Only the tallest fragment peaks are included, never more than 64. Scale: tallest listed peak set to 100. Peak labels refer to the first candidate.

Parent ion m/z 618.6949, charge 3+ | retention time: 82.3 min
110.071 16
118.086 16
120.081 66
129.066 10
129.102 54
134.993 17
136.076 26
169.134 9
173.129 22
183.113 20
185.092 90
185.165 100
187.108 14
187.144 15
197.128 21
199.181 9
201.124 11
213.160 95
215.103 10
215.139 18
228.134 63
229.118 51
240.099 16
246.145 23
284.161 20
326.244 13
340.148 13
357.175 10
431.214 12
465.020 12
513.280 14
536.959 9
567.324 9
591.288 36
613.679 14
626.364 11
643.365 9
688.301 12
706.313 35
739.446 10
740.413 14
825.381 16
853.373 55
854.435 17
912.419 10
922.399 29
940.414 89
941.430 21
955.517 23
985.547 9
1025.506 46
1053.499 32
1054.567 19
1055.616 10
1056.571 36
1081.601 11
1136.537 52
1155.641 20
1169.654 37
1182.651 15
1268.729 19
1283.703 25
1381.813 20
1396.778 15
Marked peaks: y(1) +V (118.086) | y(2) +Q (246.145) | y(9) (985.547) | b(2) +VL (213.160) | b(3) +I (326.244) | b(6) +TTD (643.365) | b(13) (1381.813) | y(2)-18 (228.134) | y(2)-17 (229.118) | y(3)-17 (357.175) | y(10)-17 (1081.601) | a(2) (185.165) | internal ITTD (431.214)
ID: VLITTDLLARGIDVQQV, 90%
Modifications: none
Formula: C82H144N22O26
Calculated monoisotopic mass: 1853.0622 Da
Error: +0.4 ppm
Explained intensity: 26%
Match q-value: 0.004

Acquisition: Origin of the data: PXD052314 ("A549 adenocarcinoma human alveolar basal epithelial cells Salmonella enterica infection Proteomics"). Organisms in this study: Escherichia coli and Homo sapiens. Conditions of this sample: strain: A549; material: cells. Note that the peptides were measured with no protease digestion. MS2 spectra: HCD, acquired on Orbitrap Exploris 480.